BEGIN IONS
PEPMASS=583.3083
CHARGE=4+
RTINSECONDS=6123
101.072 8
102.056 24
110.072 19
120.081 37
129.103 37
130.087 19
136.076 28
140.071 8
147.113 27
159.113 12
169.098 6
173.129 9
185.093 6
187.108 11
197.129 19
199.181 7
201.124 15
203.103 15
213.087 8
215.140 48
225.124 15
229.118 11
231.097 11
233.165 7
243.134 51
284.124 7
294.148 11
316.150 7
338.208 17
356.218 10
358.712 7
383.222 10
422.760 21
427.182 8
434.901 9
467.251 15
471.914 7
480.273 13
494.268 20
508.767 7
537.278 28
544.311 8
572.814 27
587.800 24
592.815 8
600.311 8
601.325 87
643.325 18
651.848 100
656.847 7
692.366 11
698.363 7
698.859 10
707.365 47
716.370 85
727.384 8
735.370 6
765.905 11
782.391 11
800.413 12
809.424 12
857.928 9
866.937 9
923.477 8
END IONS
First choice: ELLELDSVETGGQDSVRQARK
Reliability: confident
Runners-up: none
Modified residues: none
Elemental formula: C96H164N30O37
Calculated mass: 2329.1874 Da
Bonds covered: 13 of 20
Protein match: BAG family molecular chaperone regulator 4 (BAG4, O95429)
Residues: 419-439
Organism: Homo sapiens
Observed mass: 2329.204 Da
Order not fixed by the main ion series: E1-L2, G12-Q13, S15-R20
Annotated peaks: 651.848 -> y12++, 601.325 -> y11++, 716.370 -> y13++, 243.134 -> b2+, 215.140 -> a2+, 707.365 -> y13-H2O++, 129.103 -> y1-H2O+, 572.814 -> y10++, 147.113 -> y1+, 102.056 -> a1+, 422.760 -> y7++, 130.087 -> y1-NH3+, 338.208 -> b3-H2O+, 201.124 -> int(LD-CO), 467.251 -> b4-H2O+, 203.103 -> int(ET-CO), 225.124 -> b2-H2O+, 480.273 -> y8++, 800.413 -> b7+, 159.113 -> int(SV-CO), 809.424 -> y15++, 231.097 -> int(ET), 229.118 -> int(LD), 187.108 -> int(SV), 782.391 -> b7-H2O+, 765.905 -> y14++, 356.218 -> b3+, 866.937 -> y16++, 857.928 -> y16-H2O++, 434.901 -> y12+++, 592.815 -> y11-NH3++, 923.477 -> y17++, 101.072 -> imm Q, 213.087 -> int(ET-H2O), 316.150 -> int(LDS), 169.098 -> int(SV-H2O)

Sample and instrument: Sample origin: Homo sapiens. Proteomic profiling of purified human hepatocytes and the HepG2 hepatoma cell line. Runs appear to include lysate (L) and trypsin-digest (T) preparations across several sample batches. The sample: method: Q Exactive, LC-MS/MS. Proteins were cut into peptides with trypsin. Fragmentation was done with HCD.